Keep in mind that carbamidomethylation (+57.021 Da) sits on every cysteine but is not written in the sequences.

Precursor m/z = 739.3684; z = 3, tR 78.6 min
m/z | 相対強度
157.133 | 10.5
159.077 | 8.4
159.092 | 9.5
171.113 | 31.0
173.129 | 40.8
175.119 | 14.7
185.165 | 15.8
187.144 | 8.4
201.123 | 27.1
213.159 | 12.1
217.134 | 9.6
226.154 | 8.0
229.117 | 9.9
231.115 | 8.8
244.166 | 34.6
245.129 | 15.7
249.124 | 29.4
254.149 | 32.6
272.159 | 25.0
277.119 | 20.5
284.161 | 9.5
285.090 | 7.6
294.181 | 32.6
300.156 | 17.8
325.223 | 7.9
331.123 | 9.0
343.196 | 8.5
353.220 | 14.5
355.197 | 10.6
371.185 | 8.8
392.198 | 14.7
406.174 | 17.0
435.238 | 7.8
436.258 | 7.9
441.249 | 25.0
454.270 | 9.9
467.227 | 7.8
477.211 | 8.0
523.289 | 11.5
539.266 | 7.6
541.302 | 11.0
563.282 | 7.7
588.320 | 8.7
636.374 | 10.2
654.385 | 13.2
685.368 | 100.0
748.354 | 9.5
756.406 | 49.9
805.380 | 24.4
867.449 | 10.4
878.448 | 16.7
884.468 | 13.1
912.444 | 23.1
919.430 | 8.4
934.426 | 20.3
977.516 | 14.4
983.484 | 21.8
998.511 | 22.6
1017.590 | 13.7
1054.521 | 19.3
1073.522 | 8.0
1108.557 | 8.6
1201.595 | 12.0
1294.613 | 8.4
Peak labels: {"159.077": "internal GT", "171.113": "b2", "173.129": "internal TV-CO", "201.123": "internal TV", "217.134": "internal PF-CO", "244.166": "a3", "245.129": "internal PF", "254.149": "b3-H2O", "272.159": "b3", "294.181": "y2", "331.123": "internal SEN", "353.220": "b4-H2O", "392.198": "internal PFF", "441.249": "y3", "454.270": "b5-H2O", "539.266": "internal PFFF", "541.302": "b6-H2O", "588.320": "y4", "654.385": "b7-H2O", "685.368": "y5", "756.406": "y6", "867.449": "y7-NH3", "884.468": "y7", "998.511": "y8"}
Best candidate: VATVTSIGTGDSENQAPFFFK 0.90
Elemental formula: C100H150N24O33 | Theoretical neutral mass: 2215.0797 Da | Error: +1.6 ppm | Intensity explained: 53% | Cleavages seen: 9 of 20 | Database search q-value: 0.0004 | Source protein: Flavine reductase (Esi_0035_0117, D7FYW5) | Protein positions: 157-177 | Residues whose order the peaks leave open: V1-A2, V4-E13, F20-K21
Probable second peptide in the scan: EFFAASDYFGVPK [z=2] - b2 277.119, y8 912.444, y9 983.484, y10 1054.521, y11 1201.595

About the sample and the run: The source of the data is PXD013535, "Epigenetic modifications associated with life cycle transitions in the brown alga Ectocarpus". Sample species: Ectocarpus siliculosus. Sample conditions: strain: Ec32; material: histones from isolated nuclei; extract: acid-extracted histones, SDS-PAGE gel band, protease digest. Peptides were generated by digestion with trypsin. Instrument: Q Exactive HF-X; fragmentation: HCD.